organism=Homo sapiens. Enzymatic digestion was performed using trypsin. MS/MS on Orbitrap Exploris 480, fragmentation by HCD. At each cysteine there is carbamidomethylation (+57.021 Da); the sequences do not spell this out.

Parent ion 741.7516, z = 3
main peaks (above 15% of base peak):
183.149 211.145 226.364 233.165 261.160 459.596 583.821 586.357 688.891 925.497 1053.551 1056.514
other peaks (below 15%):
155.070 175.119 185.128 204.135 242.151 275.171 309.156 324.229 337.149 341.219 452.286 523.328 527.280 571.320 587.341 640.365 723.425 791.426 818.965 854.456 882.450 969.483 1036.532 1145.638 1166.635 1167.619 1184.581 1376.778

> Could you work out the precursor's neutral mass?
In daltons, 2222.233, from (m/z − 1.00728) × 3.

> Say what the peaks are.
204.135: y2, 275.171: y3, 586.357: y6, 854.456: y8, 925.497: y9, 1053.551: y10, 527.280: y10(2+), 1166.635: y11, 583.821: y11(2+), 640.365: y12(2+), 1376.778: y13, 688.891: y13(2+), 818.965: y15(2+), 1036.532: y10-17, 183.149: internal PL-28, 185.128: internal LA, 211.145: internal PL, 233.165: internal LF-28, 242.151: internal IQ, 261.160: internal LF, 324.229: internal PLI, 452.286: internal PLIQ, 523.328: internal PLIQA

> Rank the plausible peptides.
#1 MLGERLFPLIQAMHPTLAGK	strong, 90%

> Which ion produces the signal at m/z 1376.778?
Ion: y13. m/z: 1376.778. Corresponds to the last 13 residues (PLIQAMHPTLAGK), charge 1+.

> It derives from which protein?
Polyadenylate-binding protein 1 (PABPC1, P11940), residues 561 to 580; number of other genes with the same peptide: 1.

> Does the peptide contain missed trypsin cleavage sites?
Yes, 1; the enzyme did not cut after R5.